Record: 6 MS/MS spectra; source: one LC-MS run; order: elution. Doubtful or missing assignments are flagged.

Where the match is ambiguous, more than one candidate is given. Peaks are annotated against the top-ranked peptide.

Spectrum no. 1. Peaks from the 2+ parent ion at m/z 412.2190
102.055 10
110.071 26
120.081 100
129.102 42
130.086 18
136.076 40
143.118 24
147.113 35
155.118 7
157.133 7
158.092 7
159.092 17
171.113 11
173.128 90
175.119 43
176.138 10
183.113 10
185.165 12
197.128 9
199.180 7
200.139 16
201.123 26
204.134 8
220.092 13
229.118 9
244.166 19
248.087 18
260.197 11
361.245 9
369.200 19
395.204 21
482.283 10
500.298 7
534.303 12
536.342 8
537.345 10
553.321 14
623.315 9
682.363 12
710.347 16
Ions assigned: nothing assigned
Peptide call: unidentified
Precursor neutral mass: 822.423 Da

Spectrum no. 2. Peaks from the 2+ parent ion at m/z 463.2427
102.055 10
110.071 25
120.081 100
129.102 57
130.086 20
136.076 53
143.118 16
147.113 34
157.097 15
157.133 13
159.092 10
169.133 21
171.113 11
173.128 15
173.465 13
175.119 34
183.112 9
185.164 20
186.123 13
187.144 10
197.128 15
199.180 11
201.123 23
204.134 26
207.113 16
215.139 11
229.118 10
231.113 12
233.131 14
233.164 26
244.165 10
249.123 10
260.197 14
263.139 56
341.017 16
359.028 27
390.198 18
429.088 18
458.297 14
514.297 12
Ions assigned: nothing assigned
Peptide call: no confident match
Precursor neutral mass: 924.471 Da

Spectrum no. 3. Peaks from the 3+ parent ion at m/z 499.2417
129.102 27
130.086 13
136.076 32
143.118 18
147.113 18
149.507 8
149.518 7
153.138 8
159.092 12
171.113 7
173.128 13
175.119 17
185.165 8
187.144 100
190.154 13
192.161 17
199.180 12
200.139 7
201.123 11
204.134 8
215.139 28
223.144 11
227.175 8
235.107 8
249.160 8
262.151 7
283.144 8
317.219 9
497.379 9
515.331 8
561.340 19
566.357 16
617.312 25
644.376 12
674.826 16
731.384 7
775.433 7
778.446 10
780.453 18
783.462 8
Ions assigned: nothing assigned
Peptide call: none found
Precursor neutral mass: 1494.703 Da

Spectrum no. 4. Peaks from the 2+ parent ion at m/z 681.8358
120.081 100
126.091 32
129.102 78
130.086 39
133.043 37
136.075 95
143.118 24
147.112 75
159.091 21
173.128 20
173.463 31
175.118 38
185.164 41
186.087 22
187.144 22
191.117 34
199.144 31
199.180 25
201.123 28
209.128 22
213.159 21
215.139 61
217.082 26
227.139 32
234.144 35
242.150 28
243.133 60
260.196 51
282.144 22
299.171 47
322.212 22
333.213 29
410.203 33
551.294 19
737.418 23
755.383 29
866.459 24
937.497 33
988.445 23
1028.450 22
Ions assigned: nothing assigned
Peptide call: no reliable match
Precursor neutral mass: 1361.657 Da

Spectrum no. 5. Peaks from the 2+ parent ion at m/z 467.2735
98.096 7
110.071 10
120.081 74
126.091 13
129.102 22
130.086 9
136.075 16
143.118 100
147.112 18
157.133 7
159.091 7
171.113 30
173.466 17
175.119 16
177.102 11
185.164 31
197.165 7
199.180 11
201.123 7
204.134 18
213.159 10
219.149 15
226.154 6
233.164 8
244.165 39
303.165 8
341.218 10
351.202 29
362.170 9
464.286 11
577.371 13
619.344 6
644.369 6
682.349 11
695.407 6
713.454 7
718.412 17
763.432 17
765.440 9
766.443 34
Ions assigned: a2 (143.118), imm(F) (120.081), b2 (171.113), y3 (351.202), y1-H2O (129.102), y1 (147.112), y2 (204.134), y7 (763.432), y5 (577.371), y4 (464.286), y1-NH3 (130.086)
Peptide call: AVADLLFGK (95%)
Modified residues: none
Calculated monoisotopic mass: 932.5331 Da
Bonds covered: 6 of 8
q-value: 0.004
Precursor neutral mass: 932.532 Da
Order not fixed by the main ion series: A1-V2, A3-D4

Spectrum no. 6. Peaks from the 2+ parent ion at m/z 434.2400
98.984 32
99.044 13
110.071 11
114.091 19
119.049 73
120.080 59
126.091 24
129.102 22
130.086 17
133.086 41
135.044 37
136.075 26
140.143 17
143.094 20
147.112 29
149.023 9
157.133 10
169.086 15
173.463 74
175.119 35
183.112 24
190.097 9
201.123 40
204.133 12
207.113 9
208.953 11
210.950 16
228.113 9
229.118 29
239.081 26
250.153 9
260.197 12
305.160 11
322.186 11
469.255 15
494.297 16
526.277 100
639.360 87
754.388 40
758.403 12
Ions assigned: y4 (526.277), y5 (639.360), imm(F) (120.080), y6 (754.388), a2 (201.123), y1 (175.119), b2 (229.118), y3 (469.255), y2-NH3 (305.160), y2 (322.186)
Peptide call: LDIGFFR (98%)
Modified residues: none
Calculated monoisotopic mass: 866.4650 Da
Bonds covered: 6 of 6
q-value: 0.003
Precursor neutral mass: 866.465 Da
Order not fixed by the main ion series: none

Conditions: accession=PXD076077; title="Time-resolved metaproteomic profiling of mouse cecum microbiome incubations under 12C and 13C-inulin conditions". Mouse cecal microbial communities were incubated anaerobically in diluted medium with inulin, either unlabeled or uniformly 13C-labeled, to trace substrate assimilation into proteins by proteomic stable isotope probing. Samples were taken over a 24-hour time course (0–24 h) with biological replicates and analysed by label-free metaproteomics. The enzyme used for digestion was trypsin. Peptides were fragmented with HCD and the spectra were recorded on Orbitrap Fusion.